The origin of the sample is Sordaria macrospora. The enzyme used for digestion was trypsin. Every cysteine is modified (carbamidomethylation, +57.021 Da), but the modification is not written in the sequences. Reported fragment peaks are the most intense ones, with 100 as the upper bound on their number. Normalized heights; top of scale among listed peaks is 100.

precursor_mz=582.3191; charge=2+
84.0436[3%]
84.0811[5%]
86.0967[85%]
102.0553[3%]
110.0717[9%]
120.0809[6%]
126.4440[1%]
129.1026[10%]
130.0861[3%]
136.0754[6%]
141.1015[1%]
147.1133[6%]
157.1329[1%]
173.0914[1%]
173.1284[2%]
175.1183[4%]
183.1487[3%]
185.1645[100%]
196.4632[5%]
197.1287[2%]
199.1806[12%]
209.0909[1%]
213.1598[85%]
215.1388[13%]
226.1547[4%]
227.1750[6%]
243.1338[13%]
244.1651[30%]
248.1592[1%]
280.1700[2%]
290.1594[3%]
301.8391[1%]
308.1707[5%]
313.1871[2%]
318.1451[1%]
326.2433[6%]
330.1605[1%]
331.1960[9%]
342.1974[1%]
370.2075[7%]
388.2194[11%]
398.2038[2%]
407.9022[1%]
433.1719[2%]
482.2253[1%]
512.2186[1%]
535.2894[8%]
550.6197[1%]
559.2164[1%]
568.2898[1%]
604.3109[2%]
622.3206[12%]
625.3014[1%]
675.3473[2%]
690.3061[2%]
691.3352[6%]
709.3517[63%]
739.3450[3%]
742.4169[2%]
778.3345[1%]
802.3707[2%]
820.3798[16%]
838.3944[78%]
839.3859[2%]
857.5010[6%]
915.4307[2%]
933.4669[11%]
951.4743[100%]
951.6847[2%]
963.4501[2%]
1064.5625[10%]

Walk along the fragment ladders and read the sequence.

The precursor has m/z 582.3191 and charge 2+, which gives a neutral mass of 1162.624 Da.

Stepping through the y ions from the C-terminus, beginning from water plus a proton (19.018):
y1 147.1133: +128.0955 = K
y2 244.1651: +97.0518 = P
y3 331.1960: +87.0309 = S
y4 388.2194: +57.0234 = G
y5 535.2894: +147.0700 = F
y6 622.3206: +87.0312 = S
y7 709.3517: +87.0311 = S
y8 838.3944: +129.0427 = E
y9 951.4743: +113.0799 = L/I
y10 1064.5625: +113.0882 = L/I
From the final y ion to the whole peptide (MH+): 99.07 = V

b ions in order from the N-terminus, measured from a proton (1.007):
b2 213.1598: +212.1525 = a mass that would fit L/I + V
b3 326.2433: +113.0835 = L/I

So the match is VLIESSFGSPK, and its mass works out to 1162.623 Da. The steps do not tell L from I, so the letters chosen there are not shown by the ladders.

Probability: 99%
Annotated peaks: 84.0436 -> imm E-H2O | 84.0811 -> imm K-NH3 | 86.0967 -> imm L/I | 102.0553 -> imm E | 120.0809 -> imm F | 129.1026 -> y1-H2O | 130.0861 -> y1-NH3 | 147.1133 -> y1 | 185.1645 -> a2 | 199.1806 -> int. LI-CO | 213.1598 -> b2 | 215.1388 -> int. IE-CO | 226.1547 -> y2-H2O | 227.1750 -> int. LI | 243.1338 -> int. IE | 244.1651 -> y2 | 313.1871 -> y3-H2O | 326.2433 -> b3 | 331.1960 -> y3 | 370.2075 -> y4-H2O | 388.2194 -> y4 | 535.2894 -> y5 | 604.3109 -> y6-H2O | 622.3206 -> y6 | 691.3352 -> y7-H2O | 709.3517 -> y7 | 820.3798 -> y8-H2O | 838.3944 -> y8 | 933.4669 -> y9-H2O | 951.4743 -> y9 | 1064.5625 -> y10